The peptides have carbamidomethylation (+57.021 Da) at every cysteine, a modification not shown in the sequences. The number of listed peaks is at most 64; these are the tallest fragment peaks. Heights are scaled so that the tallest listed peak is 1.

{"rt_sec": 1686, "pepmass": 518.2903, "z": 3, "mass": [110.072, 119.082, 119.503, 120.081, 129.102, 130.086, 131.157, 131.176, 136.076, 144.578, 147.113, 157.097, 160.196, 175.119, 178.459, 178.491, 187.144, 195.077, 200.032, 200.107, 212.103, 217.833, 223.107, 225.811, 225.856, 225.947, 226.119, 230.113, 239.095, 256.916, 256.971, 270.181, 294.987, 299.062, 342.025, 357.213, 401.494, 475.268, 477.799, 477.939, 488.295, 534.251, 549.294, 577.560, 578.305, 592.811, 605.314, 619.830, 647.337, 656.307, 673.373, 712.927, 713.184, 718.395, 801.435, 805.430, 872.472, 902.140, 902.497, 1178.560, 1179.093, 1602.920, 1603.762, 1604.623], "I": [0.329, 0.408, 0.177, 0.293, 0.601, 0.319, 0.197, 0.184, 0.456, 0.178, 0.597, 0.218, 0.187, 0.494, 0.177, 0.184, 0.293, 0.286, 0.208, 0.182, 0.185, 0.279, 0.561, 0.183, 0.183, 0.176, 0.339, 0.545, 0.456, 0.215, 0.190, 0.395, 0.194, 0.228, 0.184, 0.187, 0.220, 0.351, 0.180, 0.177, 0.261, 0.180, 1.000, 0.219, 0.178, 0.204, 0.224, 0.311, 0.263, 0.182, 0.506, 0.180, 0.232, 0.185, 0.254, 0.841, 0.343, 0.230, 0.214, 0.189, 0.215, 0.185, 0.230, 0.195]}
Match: VGLVSPQAQGQAK(gg)R
Est. probability: 0.99
Modifications: a diglycine remnant of ubiquitin on K13 | Formula: C65H113N23O21 | Calculated mass: 1551.8481 Da | Precursor error: +0.6 ppm | Bonds covered: 9 of 13 | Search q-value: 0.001 | From protein: Regulator of G protein signalling superfamily (A0A0F7SGX8) | Residues: 185-198 | Measured neutral mass: 1551.849 Da
Matched peaks:
  129.102 a2
  157.097 b2
  175.119 y1
  270.181 b3
  357.213 GLVS internal
  488.295 y3
  549.294 y9++
  592.811 y10++
  673.373 y5
  718.395 y13-H2O++
  801.435 y6
  872.472 y7

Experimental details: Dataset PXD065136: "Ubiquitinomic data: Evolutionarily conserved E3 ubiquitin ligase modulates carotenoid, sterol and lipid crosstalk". Organism: Phaffia rhodozyma. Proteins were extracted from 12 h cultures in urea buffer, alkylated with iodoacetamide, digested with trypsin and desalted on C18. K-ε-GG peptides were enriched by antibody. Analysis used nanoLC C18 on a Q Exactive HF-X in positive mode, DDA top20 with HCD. The sample: strain: CBS 6938; genotype: wild type; material: cells; time: 12 h culture; extract: K-ε-GG ubiquitin remnant peptide enrichment. The digest was prepared with trypsin. Spectra from Q Exactive HF-X, fragmentation method HCD.